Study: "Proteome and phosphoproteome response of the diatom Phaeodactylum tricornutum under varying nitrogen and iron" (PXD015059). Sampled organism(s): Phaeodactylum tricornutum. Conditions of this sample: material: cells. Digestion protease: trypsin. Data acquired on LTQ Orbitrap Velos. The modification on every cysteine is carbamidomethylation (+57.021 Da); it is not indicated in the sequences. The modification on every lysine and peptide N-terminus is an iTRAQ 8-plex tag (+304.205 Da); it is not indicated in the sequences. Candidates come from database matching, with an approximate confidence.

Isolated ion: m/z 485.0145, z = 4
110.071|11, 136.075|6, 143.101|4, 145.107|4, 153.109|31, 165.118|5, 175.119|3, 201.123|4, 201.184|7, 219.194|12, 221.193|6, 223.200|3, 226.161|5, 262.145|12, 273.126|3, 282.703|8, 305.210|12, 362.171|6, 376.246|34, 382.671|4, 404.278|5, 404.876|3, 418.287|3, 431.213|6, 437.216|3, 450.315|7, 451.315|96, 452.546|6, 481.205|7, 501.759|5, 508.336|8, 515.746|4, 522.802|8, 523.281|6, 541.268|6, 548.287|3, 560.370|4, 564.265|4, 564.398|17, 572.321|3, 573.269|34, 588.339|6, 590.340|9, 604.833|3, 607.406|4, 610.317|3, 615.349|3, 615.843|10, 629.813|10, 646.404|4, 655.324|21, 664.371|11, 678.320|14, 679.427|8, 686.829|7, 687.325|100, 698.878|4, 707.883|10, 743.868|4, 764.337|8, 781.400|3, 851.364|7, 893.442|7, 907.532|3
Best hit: AM[+15.9949]SPWHDIDLK (99%)
Mods: oxidation on M2; Chemical formula: C73[13C]14H137N21[15N]2O24S; Calculated mass: 1936.0338 Da; From protein: Inorganic diphosphatase (PTTT1_LOCUS15832, A0A8J9S3X8); Order taken from the database: none
Identified fragments: 110.071 immonium H; 226.161 y1²⁺; 282.703 y2²⁺; 305.210 intact tag; 376.246 b1; 451.315 y1; 481.205 int HDID; 522.802 y6²⁺; 523.281 b2; 564.265 b7-H2O²⁺; 564.398 y2; 573.269 b7²⁺; 610.317 b3; 615.843 y7²⁺; 629.813 b8²⁺; 664.371 y8²⁺; 678.320 b9-H2O²⁺; 679.427 y3; 687.325 b9²⁺; 698.878 y9-H2O²⁺; 707.883 y9²⁺; 743.868 b10²⁺; 764.337 int PWHDID; 781.400 y10²⁺; 893.442 b5; 907.532 y5